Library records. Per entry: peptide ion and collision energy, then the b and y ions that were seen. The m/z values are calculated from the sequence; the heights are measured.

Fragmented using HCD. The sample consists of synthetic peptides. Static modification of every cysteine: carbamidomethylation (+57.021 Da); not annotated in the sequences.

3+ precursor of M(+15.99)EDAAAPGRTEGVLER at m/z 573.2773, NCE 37
175.119; 42 (y_1) | 277.085; 14 (b_2) | 304.162; 2 (y_2) | 392.112; 16 (b_3) | 417.246; 3 (y_3) | 463.149; 5 (b_4) | 508.778; 6 (y_9²⁺) | 534.186; 2 (b_5) | 557.304; 86 (y_10²⁺) | 573.336; 27 (y_5) |
592.823; 57 (y_11²⁺) | 628.341; 66 (y_12²⁺) | 663.860; 100 (y_13²⁺) | 702.378; 5 (y_6) | 721.373; 73 (y_14²⁺) | 785.895; 20 (y_15²⁺) | 803.426; 13 (y_7)

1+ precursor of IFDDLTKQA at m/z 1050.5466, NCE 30
218.114; 24 (y_2) | 261.160; 31 (b_2) | 346.208; 58 (y_3) | 376.187; 16 (b_3) | 447.256; 39 (y_4) | 491.214; 100 (b_4) | 560.340; 11 (y_5) | 604.298; 27 (b_5) | 675.367; 11 (y_6) | 705.345; 28 (b_6) |
790.394; 8 (y_7) | 833.440; 16 (b_7) | 937.463; 4 (y_8) | 961.499; 62 (b_8)

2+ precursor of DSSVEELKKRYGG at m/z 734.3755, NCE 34
203.066; 15 (b_2) | 290.098; 26 (b_3) | 296.124; 6 (y_3) | 354.711; 2 (y_6²⁺) | 389.167; 13 (b_4) | 411.253; 8 (y_7²⁺) | 452.225; 50 (y_4) | 475.775; 13 (y_8²⁺) | 518.209; 12 (b_5) | 540.296; 35 (y_9²⁺) |
580.320; 70 (y_5) | 586.817; 16 (b_10²⁺) | 589.830; 34 (y_10²⁺) | 633.346; 45 (y_11²⁺) | 647.252; 11 (b_6) | 668.349; 11 (b_11²⁺) | 676.862; 54 (y_12²⁺) | 696.859; 6 (b_12²⁺) | 708.415; 84 (y_6) | 760.336; 3 (b_7) |
821.499; 64 (y_7) | 950.542; 64 (y_8) | 1016.526; 3 (b_9) | 1079.584; 100 (y_9) | 1172.627; 2 (b_10) | 1178.653; 15 (y_10) | 1265.685; 9 (y_11)

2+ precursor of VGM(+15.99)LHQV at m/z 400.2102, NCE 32
118.086; 9 (y_1) | 157.097; 27 (b_2) | 246.145; 14 (y_2) | 277.641; 1 (b_5²⁺) | 304.133; 6 (b_3) | 322.165; 2 (y_5²⁺) | 383.204; 65 (y_3) | 496.288; 19 (y_4) | 554.276; 6 (b_5) | 643.323; 14 (y_5) |
682.334; 8 (b_6) | 700.345; 100 (y_6)

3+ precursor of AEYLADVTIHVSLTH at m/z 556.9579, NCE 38
156.077; 100 (y_1) | 201.087; 29 (b_2) | 257.124; 10 (y_2) | 347.188; 7 (y_6²⁺) | 364.150; 8 (b_3) | 370.208; 2 (y_3) | 403.730; 2 (y_7²⁺) | 454.253; 4 (y_8²⁺) | 457.241; 12 (y_4) | 503.788; 4 (y_9²⁺) |
556.309; 10 (y_5) | 561.301; 3 (y_10²⁺) | 596.820; 5 (y_11²⁺) | 693.368; 15 (y_6) | 806.452; 4 (y_7) | 907.500; 6 (y_8) | 1006.568; 2 (y_9) | 1121.595; 1 (y_10) | 1192.632; 3 (y_11)

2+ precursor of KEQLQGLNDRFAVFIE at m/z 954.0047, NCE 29
148.060; 9 (y_1) | 258.145; 9 (b_2) | 261.145; 13 (y_2) | 386.203; 15 (b_3) | 408.213; 8 (y_3) | 499.287; 15 (b_4) | 507.281; 2 (y_4) | 591.815; 2 (b_10²⁺) | 627.346; 13 (b_5) | 665.349; 6 (b_11²⁺) |
684.367; 4 (b_6) | 700.868; 34 (b_12²⁺) | 750.402; 81 (b_13²⁺) | 797.452; 6 (b_7) | 823.936; 100 (b_14²⁺) | 880.478; 62 (b_15²⁺) | 881.488; 15 (y_7) | 996.515; 4 (y_8) | 1026.521; 8 (b_9) | 1110.558; 11 (y_9) |
1182.623; 2 (b_10) | 1223.642; 4 (y_10) | 1280.663; 25 (y_11) | 1408.722; 6 (y_12)